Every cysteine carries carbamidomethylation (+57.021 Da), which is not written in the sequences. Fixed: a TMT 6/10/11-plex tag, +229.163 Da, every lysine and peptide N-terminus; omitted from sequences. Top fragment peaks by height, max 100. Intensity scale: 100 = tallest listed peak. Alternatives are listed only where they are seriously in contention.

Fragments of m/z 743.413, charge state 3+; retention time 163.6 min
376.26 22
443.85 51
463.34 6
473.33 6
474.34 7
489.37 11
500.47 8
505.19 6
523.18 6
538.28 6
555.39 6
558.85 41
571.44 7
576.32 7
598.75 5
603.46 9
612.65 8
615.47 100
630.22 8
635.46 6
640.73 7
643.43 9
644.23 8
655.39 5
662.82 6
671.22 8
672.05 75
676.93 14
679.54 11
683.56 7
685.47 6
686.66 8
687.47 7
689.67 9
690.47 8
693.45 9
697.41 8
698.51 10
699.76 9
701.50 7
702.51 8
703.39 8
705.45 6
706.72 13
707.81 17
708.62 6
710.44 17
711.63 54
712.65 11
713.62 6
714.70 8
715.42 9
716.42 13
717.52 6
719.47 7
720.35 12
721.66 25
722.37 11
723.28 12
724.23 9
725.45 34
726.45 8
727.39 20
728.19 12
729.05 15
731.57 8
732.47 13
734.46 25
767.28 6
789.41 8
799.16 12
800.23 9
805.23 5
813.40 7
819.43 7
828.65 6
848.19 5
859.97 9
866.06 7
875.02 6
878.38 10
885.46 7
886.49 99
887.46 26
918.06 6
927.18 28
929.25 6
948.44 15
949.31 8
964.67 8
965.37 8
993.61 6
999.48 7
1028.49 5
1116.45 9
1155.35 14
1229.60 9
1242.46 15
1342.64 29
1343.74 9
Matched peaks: {"y1": 376.26, "y6^2+": 443.85, "y2": 489.37, "b8^2+": 558.85, "y3": 603.46, "b9^2+": 615.47, "b10^2+": 672.05, "y11^2+": 705.45, "b11-H2O^2+": 711.63, "y4-NH3": 715.42, "b11^2+": 720.35, "y4": 732.47, "y5": 789.41, "b13^2+": 813.40, "b5": 819.43, "y6": 886.49, "y6 M+1": 887.46, "b15^2+": 927.18, "b6": 948.44, "b6 M+1": 949.31, "b8": 1116.45, "b9": 1229.60, "b10": 1342.64, "b10 M+1": 1343.74}
Peptide call: LAEM(ox)EEPALLPGENIK
Chance of being right: 99%
Modified residues: oxidation on M4 | Calculated mass: 2227.2176 Da | Bonds covered: 10 of 15 | Source protein: Phosphatidylinositol-3,5-bisphosphate 3-phosphatase MTMR2 (Mtmr2, Q9Z2D1) | Location: 70-85 | Organism: Mus musculus | Precursor neutral mass: 2227.217 Da | Order not fixed by the main ion series: L1-E5, P7-A8

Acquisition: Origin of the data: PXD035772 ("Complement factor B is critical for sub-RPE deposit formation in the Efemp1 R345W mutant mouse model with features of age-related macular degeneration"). Sample organism: Mus musculus. For digestion, trypsin was used. Acquisition details: instrument Orbitrap Fusion Lumos, fragmentation CID. Expect fragment mass errors of up to 0.5 m/z.